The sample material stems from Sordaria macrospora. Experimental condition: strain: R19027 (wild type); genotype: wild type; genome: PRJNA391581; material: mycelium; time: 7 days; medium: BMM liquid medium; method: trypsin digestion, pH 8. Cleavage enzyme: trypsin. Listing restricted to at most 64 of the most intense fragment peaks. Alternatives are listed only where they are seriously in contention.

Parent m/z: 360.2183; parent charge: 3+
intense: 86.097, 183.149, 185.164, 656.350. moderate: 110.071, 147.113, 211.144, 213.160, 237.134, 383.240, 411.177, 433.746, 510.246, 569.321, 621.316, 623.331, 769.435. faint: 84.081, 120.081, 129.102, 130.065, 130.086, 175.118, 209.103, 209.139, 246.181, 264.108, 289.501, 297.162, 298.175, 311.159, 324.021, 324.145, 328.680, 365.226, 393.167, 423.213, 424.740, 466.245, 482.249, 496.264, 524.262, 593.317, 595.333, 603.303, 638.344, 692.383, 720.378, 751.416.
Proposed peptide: LVPLSWHVK, almost certain, 99%
Modifications: none; Precursor error: -0.4 ppm; Bonds covered: 7 of 8; Source protein: Protein kinase domain-containing protein (SMACR_07848, A0A8S8ZTK9); Position in protein: 99-107; Precursor neutral mass: 1077.633 Da; Residues whose order the peaks leave open: L1-V2
Peak annotations:
Imm-K-NH3: 84.081
Imm-L/I: 86.097
Imm-H: 110.071
y1-H2O: 129.102
y1-NH3: 130.086
y1: 147.113
internal-PL-CO: 183.149
a2: 185.164
internal-HV-CO: 209.139
internal-PL: 211.144
b2: 213.160
internal-HV: 237.134
y2: 246.181
y7 3+: 289.501
internal-PLS: 298.175
internal-WH: 324.145
y5 2+: 328.680
y3-H2O: 365.226
y3: 383.240
internal-SWH-H2O: 393.167
internal-SWH: 411.177
internal-WHV: 423.213
y7-H2O 2+: 424.740
y7 2+: 433.746
internal-SWHV: 510.246
internal-LSWH: 524.262
y4: 569.321
internal-PLSWH: 621.316
y5-H2O: 638.344
y5: 656.350
internal-PLSWHV: 720.378
y6: 769.435